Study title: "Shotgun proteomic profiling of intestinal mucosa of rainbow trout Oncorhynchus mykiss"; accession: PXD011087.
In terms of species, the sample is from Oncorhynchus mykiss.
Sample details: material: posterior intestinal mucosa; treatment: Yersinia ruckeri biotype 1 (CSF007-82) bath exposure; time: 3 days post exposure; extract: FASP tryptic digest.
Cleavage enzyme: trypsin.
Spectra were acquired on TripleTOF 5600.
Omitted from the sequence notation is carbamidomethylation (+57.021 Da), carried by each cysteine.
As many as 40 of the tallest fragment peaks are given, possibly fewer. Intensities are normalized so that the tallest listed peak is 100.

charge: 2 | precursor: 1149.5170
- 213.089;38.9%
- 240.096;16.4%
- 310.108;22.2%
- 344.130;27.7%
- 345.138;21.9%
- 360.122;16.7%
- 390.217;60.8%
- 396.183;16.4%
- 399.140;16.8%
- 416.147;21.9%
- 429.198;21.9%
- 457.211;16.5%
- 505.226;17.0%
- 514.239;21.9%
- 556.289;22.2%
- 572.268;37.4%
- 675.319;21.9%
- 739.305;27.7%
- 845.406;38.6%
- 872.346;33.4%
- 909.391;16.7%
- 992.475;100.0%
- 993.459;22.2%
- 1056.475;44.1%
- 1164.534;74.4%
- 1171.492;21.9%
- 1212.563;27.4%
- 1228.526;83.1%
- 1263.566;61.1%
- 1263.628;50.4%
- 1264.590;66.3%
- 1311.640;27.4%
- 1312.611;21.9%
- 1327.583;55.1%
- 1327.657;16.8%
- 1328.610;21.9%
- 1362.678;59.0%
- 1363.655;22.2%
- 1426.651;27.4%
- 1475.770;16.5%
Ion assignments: 390.22 -> y3, 416.15 -> b3, 457.21 -> internal PDML, 505.23 -> y4, 739.31 -> y6, 845.41 -> y8-CH4SO, 872.35 -> b7, 909.39 -> y8, 992.48 -> y9-CH4SO, 1056.48 -> y9, 1171.49 -> y10, 1228.53 -> y11, 1327.58 -> y12, 1426.65 -> y13
Rank 1: WNDPDMLVVGDFGLSM[Oxidation]DQSR (probable, 90%)
Formula: C98H148N26O34S2
Error: +4.4 ppm
Measured neutral mass: 2297.019 Da
Order taken from the database: W1-D3, P4-L7, G13-L14, S15-M16, Q18-R20